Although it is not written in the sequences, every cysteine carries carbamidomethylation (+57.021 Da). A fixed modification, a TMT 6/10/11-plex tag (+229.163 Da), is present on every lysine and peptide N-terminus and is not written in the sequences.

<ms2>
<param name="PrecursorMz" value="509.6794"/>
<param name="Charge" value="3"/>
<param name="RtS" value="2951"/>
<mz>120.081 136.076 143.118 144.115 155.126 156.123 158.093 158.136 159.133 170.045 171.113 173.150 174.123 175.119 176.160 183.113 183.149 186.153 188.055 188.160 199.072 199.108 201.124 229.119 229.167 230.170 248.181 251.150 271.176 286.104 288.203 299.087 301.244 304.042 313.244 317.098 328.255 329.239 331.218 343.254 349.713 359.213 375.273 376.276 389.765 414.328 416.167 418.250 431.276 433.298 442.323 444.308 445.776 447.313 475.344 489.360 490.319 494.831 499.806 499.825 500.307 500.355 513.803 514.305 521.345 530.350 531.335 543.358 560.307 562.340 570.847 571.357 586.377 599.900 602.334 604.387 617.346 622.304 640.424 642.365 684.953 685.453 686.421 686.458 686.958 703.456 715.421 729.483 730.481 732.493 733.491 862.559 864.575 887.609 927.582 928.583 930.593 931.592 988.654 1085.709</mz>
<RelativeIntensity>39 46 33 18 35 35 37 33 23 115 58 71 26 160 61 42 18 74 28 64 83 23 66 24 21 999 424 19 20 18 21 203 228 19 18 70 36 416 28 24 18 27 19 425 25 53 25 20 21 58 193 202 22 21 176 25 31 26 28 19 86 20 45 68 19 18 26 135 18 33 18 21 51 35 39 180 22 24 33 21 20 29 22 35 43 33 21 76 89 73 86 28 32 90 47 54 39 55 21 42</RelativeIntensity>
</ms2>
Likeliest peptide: VIPTPGKK, 0.65; alternatively other, 0.35
Neutral mass: 1526.016 Da
Ions assigned: 376.28 y1 +K, 887.61 y4 +PGK, 444.31 y4^2+, 988.65 y5 +T, 494.83 y5^2+, 1085.71 y6 +P, 543.36 y6^2+, 599.90 y7^2+ +I, 329.24 b1 +V, 442.32 b2 +I, 640.42 b4 +PT, 301.24 a1, 414.33 a2, 230.17 whole tag

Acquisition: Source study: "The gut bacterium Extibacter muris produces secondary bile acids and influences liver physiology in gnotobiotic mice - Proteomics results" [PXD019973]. The material is from Mus musculus. Sample details: material: liver. Proteins were proteolysed with trypsin. Run on Q Exactive HF.